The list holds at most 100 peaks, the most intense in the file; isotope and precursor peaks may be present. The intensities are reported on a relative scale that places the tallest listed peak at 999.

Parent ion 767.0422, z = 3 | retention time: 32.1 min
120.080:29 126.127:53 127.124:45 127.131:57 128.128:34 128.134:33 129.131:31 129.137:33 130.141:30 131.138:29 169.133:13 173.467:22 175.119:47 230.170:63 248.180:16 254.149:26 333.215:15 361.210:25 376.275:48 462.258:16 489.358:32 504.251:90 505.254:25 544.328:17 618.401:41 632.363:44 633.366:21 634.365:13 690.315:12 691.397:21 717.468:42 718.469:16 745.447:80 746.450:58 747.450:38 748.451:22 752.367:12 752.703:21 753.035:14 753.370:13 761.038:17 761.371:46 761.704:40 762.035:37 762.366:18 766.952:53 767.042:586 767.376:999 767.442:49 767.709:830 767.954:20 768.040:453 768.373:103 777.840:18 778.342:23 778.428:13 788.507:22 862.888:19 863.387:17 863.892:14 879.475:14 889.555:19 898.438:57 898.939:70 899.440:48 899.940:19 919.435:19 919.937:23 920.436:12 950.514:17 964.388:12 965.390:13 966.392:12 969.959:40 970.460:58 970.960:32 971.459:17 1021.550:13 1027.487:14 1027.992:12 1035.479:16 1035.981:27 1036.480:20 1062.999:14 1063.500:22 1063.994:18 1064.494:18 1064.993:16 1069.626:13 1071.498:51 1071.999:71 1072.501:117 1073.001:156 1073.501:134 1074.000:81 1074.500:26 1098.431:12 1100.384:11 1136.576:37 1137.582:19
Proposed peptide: none found
Precursor neutral mass: 2298.105 Da

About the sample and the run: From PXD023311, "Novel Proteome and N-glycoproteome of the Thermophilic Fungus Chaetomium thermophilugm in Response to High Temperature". organism=Thermochaetoides thermophila. Sample details: strain: CGMCC 3.17990; material: mycelium; medium: CCM medium; time: 3 days growth; temperature: 30, 50 and 55 °C mixed in one TMT set; fraction: 7. enzyme=trypsin. Instrument: Q Exactive Plus; fragmentation: HCD.